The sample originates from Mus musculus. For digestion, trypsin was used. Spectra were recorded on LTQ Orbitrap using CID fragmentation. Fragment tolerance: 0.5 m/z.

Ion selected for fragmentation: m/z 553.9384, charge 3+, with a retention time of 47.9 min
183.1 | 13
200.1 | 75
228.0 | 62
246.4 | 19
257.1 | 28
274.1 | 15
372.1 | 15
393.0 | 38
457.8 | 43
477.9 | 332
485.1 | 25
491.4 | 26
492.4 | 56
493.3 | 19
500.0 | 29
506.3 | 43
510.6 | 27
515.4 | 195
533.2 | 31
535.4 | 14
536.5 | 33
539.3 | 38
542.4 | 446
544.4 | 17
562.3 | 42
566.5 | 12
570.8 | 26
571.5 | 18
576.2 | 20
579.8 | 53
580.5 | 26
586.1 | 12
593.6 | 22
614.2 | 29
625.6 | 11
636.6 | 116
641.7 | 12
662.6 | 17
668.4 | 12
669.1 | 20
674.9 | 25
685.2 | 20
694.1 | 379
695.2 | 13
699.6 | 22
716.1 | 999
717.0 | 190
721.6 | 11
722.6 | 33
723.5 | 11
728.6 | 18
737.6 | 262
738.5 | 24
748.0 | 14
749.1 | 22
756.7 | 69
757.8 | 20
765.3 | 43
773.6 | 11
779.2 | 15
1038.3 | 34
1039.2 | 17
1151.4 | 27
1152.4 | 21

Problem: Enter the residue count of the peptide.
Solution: 14 residues.

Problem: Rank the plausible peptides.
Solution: WSDLEDHDGLVFVK - firm

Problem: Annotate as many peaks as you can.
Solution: 457.8 is y8++; 492.4 is y4; 493.3 is y4 isotope; 506.3 is y9-H2O++; 515.4 is y9++; 579.8 is y10++; 636.6 is y11++; 694.1 is y12++; 737.6 is y13++

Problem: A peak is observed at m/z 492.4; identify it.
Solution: The signal at m/z 492.4 corresponds to y4, namely the last 4 residues (VFVK), charge 1+.

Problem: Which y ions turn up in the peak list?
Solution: y4, y8, y9, y10, y11, y12 and y13.